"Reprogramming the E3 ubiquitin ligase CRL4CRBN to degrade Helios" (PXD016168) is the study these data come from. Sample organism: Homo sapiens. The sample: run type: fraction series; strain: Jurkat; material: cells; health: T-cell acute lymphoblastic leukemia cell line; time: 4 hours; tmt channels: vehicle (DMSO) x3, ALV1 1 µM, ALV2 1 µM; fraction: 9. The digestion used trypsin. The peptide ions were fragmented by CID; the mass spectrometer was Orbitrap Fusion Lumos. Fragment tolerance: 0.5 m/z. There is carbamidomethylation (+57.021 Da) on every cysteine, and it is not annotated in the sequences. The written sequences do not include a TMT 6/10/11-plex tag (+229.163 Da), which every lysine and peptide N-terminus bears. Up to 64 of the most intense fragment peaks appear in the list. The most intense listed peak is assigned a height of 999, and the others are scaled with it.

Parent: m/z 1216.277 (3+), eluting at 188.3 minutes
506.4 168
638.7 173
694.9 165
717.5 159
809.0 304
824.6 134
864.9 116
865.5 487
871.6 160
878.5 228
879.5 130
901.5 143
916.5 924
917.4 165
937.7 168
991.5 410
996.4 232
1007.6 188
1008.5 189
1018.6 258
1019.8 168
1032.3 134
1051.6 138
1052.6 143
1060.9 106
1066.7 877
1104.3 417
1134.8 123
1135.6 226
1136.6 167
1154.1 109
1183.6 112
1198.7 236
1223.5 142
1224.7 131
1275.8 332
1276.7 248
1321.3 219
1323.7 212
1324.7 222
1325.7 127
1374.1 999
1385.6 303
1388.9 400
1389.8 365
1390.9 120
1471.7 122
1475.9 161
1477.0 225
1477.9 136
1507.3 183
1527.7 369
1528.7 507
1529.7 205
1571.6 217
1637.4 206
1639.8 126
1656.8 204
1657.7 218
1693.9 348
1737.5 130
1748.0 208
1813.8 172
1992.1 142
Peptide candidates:
1) LFQVSTLDAALSGTLSGVEGFTSQEDQ(+0.98)EMLSR - 45%
2) LFQVSTLDAALSGTLSGVEGFTSQ(+0.98)EDQEMLSR - 30%
3) LFQVSTLDAALSGTLSGVEGFTSQEDQEMLSR with an M+1 precursor - 15%
Measured neutral mass: 3645.809 Da
Peaks accounted for (first sequence):
* 506.4 = y4
* 1008.5 = y8
* 1136.6 = y9 +Q
* 1223.5 = y10 +S
* 1324.7 = y11 +T
* 1471.7 = y12 +F
* 1528.7 = y13 +G
* 1657.7 = y14 +E
* 1813.8 = y16 +GV
* 1007.6 = y18^2 +LS
* 717.5 = b4
* 1018.6 = b7 +STL
* 1275.8 = b10 +DAA
* 1388.9 = b11 +L
* 694.9 = b11^2
* 1475.9 = b12 +S
* 1571.6 = b28^2
* 1639.8 = y14-H2O
* 1019.8 = b7 iso1
* 1224.7 = y10 iso1
* 1276.7 = b10 iso1
* 1325.7 = y11 iso1
* 1389.8 = b11 iso1
* 1529.7 = y13 iso1